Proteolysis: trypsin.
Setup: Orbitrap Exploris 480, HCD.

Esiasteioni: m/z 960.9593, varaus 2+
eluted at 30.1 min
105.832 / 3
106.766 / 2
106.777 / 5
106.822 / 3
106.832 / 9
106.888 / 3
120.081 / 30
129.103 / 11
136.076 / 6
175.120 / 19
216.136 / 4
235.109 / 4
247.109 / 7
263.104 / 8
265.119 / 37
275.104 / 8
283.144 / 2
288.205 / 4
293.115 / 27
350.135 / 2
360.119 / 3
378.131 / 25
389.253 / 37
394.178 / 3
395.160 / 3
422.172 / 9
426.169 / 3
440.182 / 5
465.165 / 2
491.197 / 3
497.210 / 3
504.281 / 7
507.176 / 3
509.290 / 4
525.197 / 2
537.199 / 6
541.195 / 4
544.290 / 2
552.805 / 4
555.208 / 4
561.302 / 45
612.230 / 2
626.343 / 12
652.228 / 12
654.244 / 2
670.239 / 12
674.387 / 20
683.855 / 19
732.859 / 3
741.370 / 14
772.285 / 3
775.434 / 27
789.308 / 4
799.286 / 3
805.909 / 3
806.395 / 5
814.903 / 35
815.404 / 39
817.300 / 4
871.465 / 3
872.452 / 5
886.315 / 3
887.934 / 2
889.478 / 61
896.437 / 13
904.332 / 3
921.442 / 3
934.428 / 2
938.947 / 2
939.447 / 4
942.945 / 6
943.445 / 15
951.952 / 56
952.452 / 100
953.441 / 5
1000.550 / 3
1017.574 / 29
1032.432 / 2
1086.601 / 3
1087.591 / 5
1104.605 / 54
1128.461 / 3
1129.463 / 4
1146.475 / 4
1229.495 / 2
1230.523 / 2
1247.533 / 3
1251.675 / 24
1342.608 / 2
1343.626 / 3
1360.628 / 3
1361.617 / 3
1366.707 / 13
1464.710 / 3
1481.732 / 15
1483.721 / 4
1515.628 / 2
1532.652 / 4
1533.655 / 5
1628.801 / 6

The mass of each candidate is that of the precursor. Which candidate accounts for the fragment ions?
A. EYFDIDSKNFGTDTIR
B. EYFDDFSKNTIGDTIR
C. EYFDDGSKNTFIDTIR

Option B. Matched b and y ions per candidate: 15 for A, 30 for B and 18 for C.

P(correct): 99%
Annotated peaks: 120.081 is imm(F) | 136.076 is imm(Y) | 175.120 is y1 | 216.136 is int(SK) | 235.109 is int(FS) | 263.104 is int(FD) | 265.119 is a2 | 275.104 is b2-H2O | 288.205 is y2 | 293.115 is b2 | 350.135 is int(DFS) | 378.131 is int(FDD) | 389.253 is y3 | 422.172 is b3-H2O | 426.169 is int(YFD) | 440.182 is b3 | 465.165 is int(DDFS) | 504.281 is y4 | 509.290 is y9++ | 525.197 is int(FDDF) | 537.199 is b4-H2O | 541.195 is int(YFDD) | 544.290 is y10-NH3++ | 552.805 is y10++ | 555.208 is b4 | 561.302 is y5 | 626.343 is y11++ | 652.228 is b5-H2O | 670.239 is b5 | 674.387 is y6 | 683.855 is y12++ | 732.859 is y13-NH3++ | 741.370 is y13++ | 775.434 is y7 | 806.395 is y14-NH3++ | 814.903 is y14++ | 815.404 is y14++ iso1 | 871.465 is y8-H2O | 872.452 is y8-NH3 | 889.478 is y8 | 896.437 is y15++ | 904.332 is b7 | 951.952 is parent-H2O++ | 952.452 is parent-NH3++ | 1000.550 is y9-NH3 | 1017.574 is y9 | 1032.432 is b8 | 1086.601 is y10-H2O | 1104.605 is y10 | 1128.461 is b9-H2O | 1129.463 is b9-NH3 | 1146.475 is b9 | 1247.533 is b10 | 1251.675 is y11 | 1342.608 is b11-H2O | 1366.707 is y12 | 1464.710 is y13-NH3 | 1481.732 is y13 | 1515.628 is b13-NH3 | 1532.652 is b13 | 1533.655 is b13 iso1 | 1628.801 is y14